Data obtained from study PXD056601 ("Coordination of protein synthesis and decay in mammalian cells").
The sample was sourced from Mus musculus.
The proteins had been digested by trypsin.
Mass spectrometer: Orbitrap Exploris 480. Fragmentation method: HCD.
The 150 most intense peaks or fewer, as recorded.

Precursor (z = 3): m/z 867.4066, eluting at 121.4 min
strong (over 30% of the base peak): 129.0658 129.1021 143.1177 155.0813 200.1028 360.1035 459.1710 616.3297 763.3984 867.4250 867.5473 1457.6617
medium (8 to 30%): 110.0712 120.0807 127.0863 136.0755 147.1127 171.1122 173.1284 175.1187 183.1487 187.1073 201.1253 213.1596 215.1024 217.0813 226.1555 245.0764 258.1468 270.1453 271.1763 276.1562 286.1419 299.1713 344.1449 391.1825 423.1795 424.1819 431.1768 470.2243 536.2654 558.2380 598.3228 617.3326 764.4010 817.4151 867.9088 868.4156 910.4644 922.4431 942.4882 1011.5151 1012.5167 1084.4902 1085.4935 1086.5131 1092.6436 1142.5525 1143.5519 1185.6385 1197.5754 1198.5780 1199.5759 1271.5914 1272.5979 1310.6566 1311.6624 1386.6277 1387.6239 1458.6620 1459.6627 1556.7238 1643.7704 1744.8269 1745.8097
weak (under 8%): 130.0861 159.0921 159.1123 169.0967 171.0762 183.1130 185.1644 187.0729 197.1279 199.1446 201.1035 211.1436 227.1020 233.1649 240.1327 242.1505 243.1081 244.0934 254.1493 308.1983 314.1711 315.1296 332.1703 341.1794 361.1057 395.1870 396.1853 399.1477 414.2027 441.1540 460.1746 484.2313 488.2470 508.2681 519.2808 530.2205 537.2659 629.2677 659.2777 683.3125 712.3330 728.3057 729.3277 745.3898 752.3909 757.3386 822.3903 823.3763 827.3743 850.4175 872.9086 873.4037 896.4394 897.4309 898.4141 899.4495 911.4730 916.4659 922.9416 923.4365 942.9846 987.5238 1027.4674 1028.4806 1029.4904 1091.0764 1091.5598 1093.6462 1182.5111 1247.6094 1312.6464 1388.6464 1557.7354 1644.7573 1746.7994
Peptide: GAAVDEDVVTSVADEMTFFPKDEK, 99%
PTMs: none
Molecular formula: C113H174N26O42S
Calculated monoisotopic mass: 2599.2000 Da
Bonds covered: 20 of 23
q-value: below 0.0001
Species: Mus musculus
Peak assignments: 616.33 = y5 | 200.10 = b3 | 360.10 = internal DED | 129.07 = b2 | 459.17 = internal VDED | 1457.66 = y12 | 763.40 = y6 | 129.10 = y1-H2O | 617.33 = y5 13C | 120.08 = imm(F) | 1011.52 = y8 | 1458.66 = y12 13C | 271.18 = a4 | 1386.63 = y11 | 910.46 = y7 | 1142.55 = y9 | 764.40 = y6 13C | 1387.62 = y11 13C | 258.15 = y2-H2O | 391.18 = y3 | 276.16 = y2 | 286.14 = internal AVD | 299.17 = b4 | 147.11 = y1 | 1012.52 = y8 13C | 1271.59 = y10 | 1744.83 = y15 | 1143.55 = y9 13C | 1643.77 = y14 | 344.14 = internal VDE | 598.32 = y5-H2O | 1272.60 = y10 13C | 1556.72 = y13 | 470.22 = internal PKDE | 1459.66 = y12 13C2 | 922.44 = y16 2+ | 911.47 = y7 13C | 460.17 = internal VDED 13C | 130.09 = y1-NH3 | 361.11 = internal DED 13C | 873.40 = y15 2+ 13C | 872.91 = y15 2+ | 729.33 = y12 2+ | 519.28 = y4 | 822.39 = y14 2+ | 314.17 = internal DVV | 1557.74 = y13 13C | 341.18 = internal PKD | 923.44 = y16 2+ 13C2 | 396.19 = b5-H2O | 757.34 = b8 | 922.94 = y16 2+ 13C | 201.10 = b3 13C | 242.15 = internal AAV | 488.25 = internal FPKD | 414.20 = b5 | 745.39 = y6-H2O